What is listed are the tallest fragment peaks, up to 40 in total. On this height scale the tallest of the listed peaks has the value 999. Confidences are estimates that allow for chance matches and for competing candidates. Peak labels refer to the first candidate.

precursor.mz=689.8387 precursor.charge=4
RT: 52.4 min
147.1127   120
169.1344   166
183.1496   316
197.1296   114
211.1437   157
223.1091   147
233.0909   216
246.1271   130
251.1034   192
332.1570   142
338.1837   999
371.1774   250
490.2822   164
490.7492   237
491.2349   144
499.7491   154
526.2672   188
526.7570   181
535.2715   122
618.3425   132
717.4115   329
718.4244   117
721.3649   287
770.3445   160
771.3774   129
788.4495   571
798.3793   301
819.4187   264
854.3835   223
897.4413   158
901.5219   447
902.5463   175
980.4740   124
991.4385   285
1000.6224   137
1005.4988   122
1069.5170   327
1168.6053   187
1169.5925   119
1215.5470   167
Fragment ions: y2 = 338.1837; y12^2 = 721.3649; y8 = 991.4385; y14^2 = 819.4187; int. PLC[Carbamidomethyl] = 371.1774; y7 = 854.3835; b2-H2O = 233.0909; b2 = 251.1034; y10 = 1215.5470; a2 = 223.1091; b3-H2O = 332.1570
Candidates, best first:
1) YSVPLC[Carbamidomethyl]IDGNPVLLSHHNVMGDYR | high
PTMs: carbamidomethylation on C6
Molecular formula: C121H186N34O36S2
Theoretical neutral mass: 2755.3210 Da
Precursor error: +1.7 ppm
Matched intensity: 36%
Bonds covered: 7 of 23
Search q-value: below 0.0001

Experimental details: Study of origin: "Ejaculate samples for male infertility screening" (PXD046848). In terms of species, the sample is from Homo sapiens. The study compares the proteome of whole ejaculate with the proteomes of seminal plasma and spermatozoa separated from the same ejaculate. The aim is to judge whether ejaculate can serve as a simple specimen for protein markers of male fertility. Semen came from three healthy normozoospermic fertile donors; each fraction was measured by label-free shotgun proteomics with technical replicate injections. Experimental condition: material: spermatozoa; clinical group: healthy normozoospermic fertile. Proteolytic enzyme: trypsin. Spectra were acquired on Q Exactive HF.